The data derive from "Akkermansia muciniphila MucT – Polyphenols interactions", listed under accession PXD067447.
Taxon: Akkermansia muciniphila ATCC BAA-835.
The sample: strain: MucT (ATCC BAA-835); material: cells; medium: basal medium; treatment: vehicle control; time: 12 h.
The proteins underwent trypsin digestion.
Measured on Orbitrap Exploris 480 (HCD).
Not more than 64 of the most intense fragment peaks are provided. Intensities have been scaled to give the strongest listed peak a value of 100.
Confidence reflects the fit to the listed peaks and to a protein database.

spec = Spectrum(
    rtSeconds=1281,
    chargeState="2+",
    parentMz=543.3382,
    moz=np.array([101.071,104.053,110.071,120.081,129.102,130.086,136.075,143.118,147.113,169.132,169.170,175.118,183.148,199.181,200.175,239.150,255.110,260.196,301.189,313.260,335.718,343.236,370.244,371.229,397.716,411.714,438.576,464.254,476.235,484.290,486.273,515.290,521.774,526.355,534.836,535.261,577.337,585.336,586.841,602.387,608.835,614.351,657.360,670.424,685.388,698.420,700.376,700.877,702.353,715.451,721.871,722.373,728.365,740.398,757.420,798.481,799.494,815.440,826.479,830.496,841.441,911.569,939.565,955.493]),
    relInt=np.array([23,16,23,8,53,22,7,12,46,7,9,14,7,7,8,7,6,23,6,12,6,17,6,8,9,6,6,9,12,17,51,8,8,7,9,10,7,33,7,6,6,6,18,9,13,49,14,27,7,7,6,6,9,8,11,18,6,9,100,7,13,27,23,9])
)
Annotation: 147.113 (y1 +K), 260.196 (y2 +I), 602.387 (y5 +TIQ), 830.496 (y7 +ID), 484.290 (b4), 585.336 (b5 +T), 698.420 (b6 +I), 826.479 (b7 +Q), 939.565 (b8 +I), 129.102 (y1-H2O), 130.086 (y1-NH3), 370.244 (y3-H2O), 371.229 (y3-NH3), 239.150 (b2-NH3), 670.424 (a6), 798.481 (a7), 911.569 (a8), 101.071 (immonium Q)
Top candidate: VRIDTIQIK (80%) or VRLDTIQIK (20%)
These differ only by I and L, which have the same mass.